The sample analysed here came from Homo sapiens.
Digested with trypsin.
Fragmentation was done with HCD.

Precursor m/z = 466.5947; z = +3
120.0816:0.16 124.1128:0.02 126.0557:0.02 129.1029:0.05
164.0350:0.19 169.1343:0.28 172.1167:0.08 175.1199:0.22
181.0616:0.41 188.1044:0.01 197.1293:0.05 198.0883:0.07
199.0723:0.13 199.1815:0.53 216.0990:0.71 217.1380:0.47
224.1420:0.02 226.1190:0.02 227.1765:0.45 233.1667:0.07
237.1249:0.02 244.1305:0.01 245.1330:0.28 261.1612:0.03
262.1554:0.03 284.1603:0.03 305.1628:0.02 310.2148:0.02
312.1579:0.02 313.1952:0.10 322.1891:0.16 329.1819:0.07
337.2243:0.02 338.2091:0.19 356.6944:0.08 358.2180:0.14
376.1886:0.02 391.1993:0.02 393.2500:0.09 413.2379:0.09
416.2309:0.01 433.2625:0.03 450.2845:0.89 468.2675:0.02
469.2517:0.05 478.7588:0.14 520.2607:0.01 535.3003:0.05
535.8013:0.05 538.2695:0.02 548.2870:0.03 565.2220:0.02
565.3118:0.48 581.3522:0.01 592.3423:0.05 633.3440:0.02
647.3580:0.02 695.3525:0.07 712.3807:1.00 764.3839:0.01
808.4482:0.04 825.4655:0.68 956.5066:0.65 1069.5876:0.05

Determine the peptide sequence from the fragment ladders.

The 3+ precursor ion, m/z 466.5947, has neutral mass 1396.762 Da.

Starting from water plus a proton (19.018), the y series reads from the C-terminus:
y1 175.1199: +156.1021 = R
y2 322.1891: +147.0692 = F
y3 450.2845: +128.0954 = K
y4 565.3118: +115.0273 = D
y5 712.3807: +147.0689 = F
y6 825.4655: +113.0848 = L/I
y7 956.5066: +131.0411 = M
y8 1069.5876: +113.0810 = L/I
The gap from the last y ion to the whole peptide (MH+) is 328.18, which corresponds to a stretch of undetermined residues

The b series goes from the N-terminus, and its starting value is a proton (1.007):
b2 216.0990: +215.0917 = a gap, perhaps N + T, or Q + S
b3 329.1819: +113.0829 = L/I

That gives [gap 215.0917]LLMLFDKFR; these steps do not settle the rest. Leu and Ile weigh the same, so both are written L.

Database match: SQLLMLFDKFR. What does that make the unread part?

Gap 215.0917 -> SQ (215.091)
The whole peptide comes to 1396.754 Da, against 1396.762 measured.

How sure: high, 99%
Annotation: 120.0816 F immonium | 175.1199 y1 | 188.1044 a2 | 198.0883 b2-H2O | 199.0723 b2-NH3 | 199.1815 internal-LL-CO | 216.0990 b2 | 217.1380 internal-LM-CO | 227.1765 internal-LL | 233.1667 internal-LF-CO | 244.1305 internal-DK | 245.1330 internal-LM | 261.1612 internal-LF | 305.1628 y2-NH3 | 312.1579 b3-NH3 | 322.1891 y2 | 329.1819 b3 | 356.6944 y5 2+ | 358.2180 internal-LLM | 376.1886 internal-LFD | 391.1993 internal-FDK | 413.2379 y6 2+ | 433.2625 y3-NH3 | 450.2845 y3 | 478.7588 y7 2+ | 535.3003 y8 2+ | 535.8013 y8 2+ 13C | 538.2695 internal-FDKF | 548.2870 y4-NH3 | 565.3118 y4 | 647.3580 y10-NH3 2+ | 695.3525 y5-NH3 | 712.3807 y5 | 825.4655 y6 | 956.5066 y7 | 1069.5876 y8